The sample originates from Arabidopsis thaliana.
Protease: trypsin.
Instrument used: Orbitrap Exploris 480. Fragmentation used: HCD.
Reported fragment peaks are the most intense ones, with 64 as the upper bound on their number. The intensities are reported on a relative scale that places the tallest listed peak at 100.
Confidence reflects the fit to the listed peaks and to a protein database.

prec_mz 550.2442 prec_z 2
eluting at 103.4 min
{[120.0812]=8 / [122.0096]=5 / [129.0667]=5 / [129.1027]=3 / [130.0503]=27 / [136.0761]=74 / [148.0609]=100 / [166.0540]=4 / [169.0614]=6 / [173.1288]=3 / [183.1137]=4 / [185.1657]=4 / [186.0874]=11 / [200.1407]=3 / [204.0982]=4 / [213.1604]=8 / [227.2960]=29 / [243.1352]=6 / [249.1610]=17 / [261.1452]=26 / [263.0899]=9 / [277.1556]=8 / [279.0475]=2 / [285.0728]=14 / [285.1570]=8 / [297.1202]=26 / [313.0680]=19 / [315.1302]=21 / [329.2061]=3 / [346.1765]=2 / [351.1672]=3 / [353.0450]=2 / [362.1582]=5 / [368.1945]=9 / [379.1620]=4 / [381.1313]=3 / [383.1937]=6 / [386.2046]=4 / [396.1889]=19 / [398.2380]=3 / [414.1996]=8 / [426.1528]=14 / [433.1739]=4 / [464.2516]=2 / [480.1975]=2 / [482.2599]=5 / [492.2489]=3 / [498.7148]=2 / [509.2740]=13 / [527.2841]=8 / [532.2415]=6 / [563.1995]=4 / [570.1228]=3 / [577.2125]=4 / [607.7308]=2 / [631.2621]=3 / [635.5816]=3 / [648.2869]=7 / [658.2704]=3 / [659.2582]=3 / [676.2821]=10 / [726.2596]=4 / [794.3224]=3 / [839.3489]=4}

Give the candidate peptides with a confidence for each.
EGQVLC[Methylthio]YIE (99%)

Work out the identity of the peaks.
[(148.0609, "y1"), (136.0761, "imm Y"), (130.0503, "y1-H2O"), (297.1202, "b3-H2O"), (261.1452, "y2"), (315.1302, "b3"), (313.0680, "internal C[Methylthio]Y"), (396.1889, "b4-H2O"), (249.1610, "internal YI-CO"), (426.1528, "internal LC[Methylthio]Y"), (285.0728, "internal C[Methylthio]Y-CO"), (509.2740, "b5-H2O"), (186.0874, "internal GQ"), (676.2821, "b6"), (263.0899, "internal LC[Methylthio]"), (213.1604, "internal VL"), (527.2841, "b5"), (414.1996, "b4"), (277.1556, "internal YI"), (285.1570, "internal GQV"), (648.2869, "a6"), (169.0614, "b2-H2O"), (243.1352, "y2-H2O"), (362.1582, "internal VLC[Methylthio]"), (386.2046, "a4"), (185.1657, "internal VL-CO"), (839.3489, "b7"), (658.2704, "b6-H2O"), (659.2582, "b6-NH3"), (398.2380, "internal GQVL")]

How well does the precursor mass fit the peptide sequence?
Calculated m/z: 550.2436; error: +1.2 ppm.

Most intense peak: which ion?
The ion y1 accounts for m/z 148.0609: the last residue (E), charge 1+.